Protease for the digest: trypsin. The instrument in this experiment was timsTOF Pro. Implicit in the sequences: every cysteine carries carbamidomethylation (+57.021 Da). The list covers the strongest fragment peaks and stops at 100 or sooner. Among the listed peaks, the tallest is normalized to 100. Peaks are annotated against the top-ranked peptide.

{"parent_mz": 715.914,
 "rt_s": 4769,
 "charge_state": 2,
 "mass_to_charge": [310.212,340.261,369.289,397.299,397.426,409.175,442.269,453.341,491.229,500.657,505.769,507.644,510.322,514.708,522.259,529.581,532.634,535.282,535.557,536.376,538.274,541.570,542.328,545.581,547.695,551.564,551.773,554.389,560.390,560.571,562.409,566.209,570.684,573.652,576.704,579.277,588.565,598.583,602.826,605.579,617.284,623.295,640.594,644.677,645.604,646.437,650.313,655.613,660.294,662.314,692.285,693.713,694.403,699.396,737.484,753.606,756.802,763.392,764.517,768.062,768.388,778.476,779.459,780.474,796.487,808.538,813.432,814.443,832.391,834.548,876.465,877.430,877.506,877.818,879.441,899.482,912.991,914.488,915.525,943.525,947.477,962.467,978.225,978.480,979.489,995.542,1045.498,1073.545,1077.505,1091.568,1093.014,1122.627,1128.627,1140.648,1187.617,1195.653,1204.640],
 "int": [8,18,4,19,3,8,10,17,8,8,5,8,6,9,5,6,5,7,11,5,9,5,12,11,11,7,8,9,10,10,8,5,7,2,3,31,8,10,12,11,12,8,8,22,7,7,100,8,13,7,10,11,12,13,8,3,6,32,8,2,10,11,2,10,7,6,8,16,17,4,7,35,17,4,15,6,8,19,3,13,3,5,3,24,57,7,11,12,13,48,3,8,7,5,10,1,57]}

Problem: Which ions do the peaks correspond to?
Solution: 340.261: b_3, 409.175: y_3, 453.341: b_4, 522.259: y_4, 536.376: b_5-H2O, 554.389: b_5, 579.277: y_5, 602.826: y_11^2, 650.313: y_6, 699.396: y_7-CH4SO, 763.392: y_7, 834.548: b_8-H2O, 877.430: y_8, 914.488: y_9-CH4SO, 978.480: y_9, 1073.545: y_10-H2O, 1091.568: y_10, 1140.648: y_11-CH4SO, 1187.617: y_11-NH3, 1204.640: y_11

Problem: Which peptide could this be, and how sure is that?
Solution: LILLTNIAGLM[+15.9949]DK
How sure: secure, 99%

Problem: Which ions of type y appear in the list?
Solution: y3, y4, y5, y6, y7, y8, y9, y10 and y11.

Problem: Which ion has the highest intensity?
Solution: The ion observed at m/z 650.313 is y_6. It represents the last 6 residues (AGLMDK), charge 1+.

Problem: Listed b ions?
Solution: b3, b4 and b5.

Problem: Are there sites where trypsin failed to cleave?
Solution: No site was missed.